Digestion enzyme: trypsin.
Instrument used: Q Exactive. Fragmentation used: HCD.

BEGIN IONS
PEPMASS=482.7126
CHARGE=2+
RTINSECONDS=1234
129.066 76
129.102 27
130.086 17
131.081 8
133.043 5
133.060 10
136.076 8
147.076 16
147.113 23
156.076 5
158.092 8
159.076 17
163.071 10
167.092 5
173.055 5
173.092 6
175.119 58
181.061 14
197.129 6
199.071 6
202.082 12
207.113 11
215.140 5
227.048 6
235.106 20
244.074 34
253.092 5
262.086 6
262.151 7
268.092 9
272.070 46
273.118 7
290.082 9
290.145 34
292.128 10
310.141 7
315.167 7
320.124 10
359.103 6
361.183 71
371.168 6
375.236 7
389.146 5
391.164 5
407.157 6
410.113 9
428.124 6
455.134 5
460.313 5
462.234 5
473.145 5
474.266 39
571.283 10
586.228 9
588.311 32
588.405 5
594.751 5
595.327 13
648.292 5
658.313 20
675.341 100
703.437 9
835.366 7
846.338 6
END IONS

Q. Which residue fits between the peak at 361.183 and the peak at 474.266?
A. The residue matching the gap of 113.083 is leucine or isoleucine (L/I), residue mass 113.084.

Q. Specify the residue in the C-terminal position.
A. Residue: arginine (R).

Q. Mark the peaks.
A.
- 175.119: y1 +R
- 290.145: y2 +D
- 361.183: y3 +A
- 474.266: y4 +L
- 588.311: y5 +N
- 675.341: y6 +S
- 835.366: y7 +C(cam)
- 290.082: b2 +EC(cam)
- 158.092: y1-NH3
- 273.118: y2-NH3
- 571.283: y5-NH3
- 658.313: y6-NH3
- 272.070: b2-H2O
- 359.103: b3-H2O
- 473.145: b4-H2O
- 586.228: b5-H2O
- 262.086: a2
- 202.082: internal SN
- 315.167: internal SNL
- 133.043: imm C(cam)

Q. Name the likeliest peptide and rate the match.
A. EC(cam)SNLADR
Estimated probability: 99%

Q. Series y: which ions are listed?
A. y1, y2, y3, y4, y5, y6 and y7.